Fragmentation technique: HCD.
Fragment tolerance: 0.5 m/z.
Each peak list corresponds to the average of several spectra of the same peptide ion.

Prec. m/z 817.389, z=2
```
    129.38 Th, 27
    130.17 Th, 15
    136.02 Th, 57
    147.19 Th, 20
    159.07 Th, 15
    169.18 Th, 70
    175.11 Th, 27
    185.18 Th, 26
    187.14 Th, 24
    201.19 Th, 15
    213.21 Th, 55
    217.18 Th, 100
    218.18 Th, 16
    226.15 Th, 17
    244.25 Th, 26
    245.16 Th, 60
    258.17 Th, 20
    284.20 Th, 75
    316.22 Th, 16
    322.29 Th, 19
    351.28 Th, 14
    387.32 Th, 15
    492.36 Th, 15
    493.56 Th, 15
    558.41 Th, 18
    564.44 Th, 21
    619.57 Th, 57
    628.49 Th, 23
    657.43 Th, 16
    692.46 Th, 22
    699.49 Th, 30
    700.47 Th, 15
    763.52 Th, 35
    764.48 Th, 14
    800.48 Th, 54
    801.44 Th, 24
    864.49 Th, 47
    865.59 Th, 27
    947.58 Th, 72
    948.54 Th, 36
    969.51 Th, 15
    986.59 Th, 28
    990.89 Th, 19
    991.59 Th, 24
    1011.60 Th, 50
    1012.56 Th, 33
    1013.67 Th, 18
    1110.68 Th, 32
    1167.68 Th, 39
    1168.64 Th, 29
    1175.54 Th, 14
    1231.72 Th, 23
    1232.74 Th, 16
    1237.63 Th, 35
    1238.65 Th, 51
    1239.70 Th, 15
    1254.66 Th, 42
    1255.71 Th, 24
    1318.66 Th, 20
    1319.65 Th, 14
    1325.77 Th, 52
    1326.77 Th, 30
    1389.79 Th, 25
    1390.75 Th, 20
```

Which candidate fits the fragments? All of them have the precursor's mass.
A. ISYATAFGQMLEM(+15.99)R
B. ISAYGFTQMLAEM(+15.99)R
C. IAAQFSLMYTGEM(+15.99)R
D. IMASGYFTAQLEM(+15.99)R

The peptide is IMASGYFTAQLEM(+15.99)R (D).

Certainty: almost certain, 99%
What each peak is: 136.02 immonium Y; 175.11 y1; 217.18 a2; 245.16 b2; 316.22 b3; 322.29 y2; 564.44 y4; 692.46 y5; 763.52 y6; 764.48 y6 isotope; 864.49 y7; 865.59 y7 isotope; 1011.60 y8; 1012.56 y8 isotope; 1231.72 y10; 1232.74 y10 isotope; 1318.66 y11; 1319.65 y11 isotope; 1389.79 y12; 1390.75 y12 isotope